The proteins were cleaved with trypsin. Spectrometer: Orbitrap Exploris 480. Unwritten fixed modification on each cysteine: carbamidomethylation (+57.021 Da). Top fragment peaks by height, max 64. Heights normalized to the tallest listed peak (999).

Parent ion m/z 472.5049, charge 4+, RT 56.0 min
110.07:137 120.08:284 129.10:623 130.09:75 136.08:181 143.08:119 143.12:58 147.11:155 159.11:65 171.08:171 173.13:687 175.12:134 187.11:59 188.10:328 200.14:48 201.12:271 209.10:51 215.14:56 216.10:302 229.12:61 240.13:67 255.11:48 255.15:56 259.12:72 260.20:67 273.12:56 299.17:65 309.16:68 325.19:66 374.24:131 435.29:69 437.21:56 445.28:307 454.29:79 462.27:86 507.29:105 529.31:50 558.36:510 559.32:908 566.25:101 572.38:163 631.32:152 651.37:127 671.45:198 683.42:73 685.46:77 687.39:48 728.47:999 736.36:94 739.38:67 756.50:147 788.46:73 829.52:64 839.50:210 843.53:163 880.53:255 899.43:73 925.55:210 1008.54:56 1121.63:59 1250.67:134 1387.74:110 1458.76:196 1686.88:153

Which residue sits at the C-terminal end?
Arginine, R.

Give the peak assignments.
- 175.12: y1 +R
- 462.27: y4 +SIS
- 559.32: y5 +P
- 788.46: y7 +TK
- 1008.54: y9 +GY
- 1121.63: y10 +L
- 1250.67: y11 +E
- 1387.74: y12 +H
- 1458.76: y13 +A
- 1686.88: y15 +DI
- 201.12: b2 +SI
- 173.13: a2
- 437.21: int(DIAH)
- 110.07: imm(H)
- 136.08: imm(Y)

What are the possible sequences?
SIDIAHELGYTKPSISR (99%)

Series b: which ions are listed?
b2.

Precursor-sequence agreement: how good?
The m/z should be 472.5047 in theory, so the error is +0.4 ppm.

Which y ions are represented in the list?
y1, y4, y5, y7, y9, y10, y11, y12, y13 and y15.

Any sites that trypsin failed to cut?
None were missed.